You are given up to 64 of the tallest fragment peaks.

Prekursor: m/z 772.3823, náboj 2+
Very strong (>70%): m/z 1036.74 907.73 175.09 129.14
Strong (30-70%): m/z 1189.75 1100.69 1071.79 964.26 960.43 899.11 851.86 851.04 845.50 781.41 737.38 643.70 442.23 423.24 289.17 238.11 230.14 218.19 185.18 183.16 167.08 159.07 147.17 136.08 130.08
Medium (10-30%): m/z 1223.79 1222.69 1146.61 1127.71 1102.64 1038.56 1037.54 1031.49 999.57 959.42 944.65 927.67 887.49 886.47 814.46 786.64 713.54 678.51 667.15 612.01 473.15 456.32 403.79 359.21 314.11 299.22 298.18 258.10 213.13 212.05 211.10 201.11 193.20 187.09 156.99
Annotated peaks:
175.09,y1
359.21,y3
845.50,y7
423.24,y7++
1031.49,y9
1102.64,y10
1189.75,y11
643.70,y12++
258.10,b2
442.23,b4
156.99,y1-H2O
230.14,a2
Proposed sequence: WAPSAGEPM[+15.9949]LEALR (near certain, 99%)
Molecular formula: C68H106N18O21S
Matched intensity: 21%
Bonds covered: 7 of 13
Source protein: Putative Rieske 2Fe-2S iron-sulfur protein MSMEG_6410/MSMEI_6242 (MSMEG_6410, A0R635)
Protein positions: 322-335
Order taken from the database: W1-A2, G6-E7, P8-E11, A12-L13

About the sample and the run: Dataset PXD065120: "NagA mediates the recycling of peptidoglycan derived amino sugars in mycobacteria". The specimen is from Mycolicibacterium smegmatis. Recorded for this sample: material: whole cells; medium: Middlebrook 7H9; time: mid-exponential phase (OD600 0.8); genotype: nagA deletion mutant. Proteolytic enzyme: trypsin. Mass spectrometer: Orbitrap Fusion. Fragment tolerance: 0.5 m/z.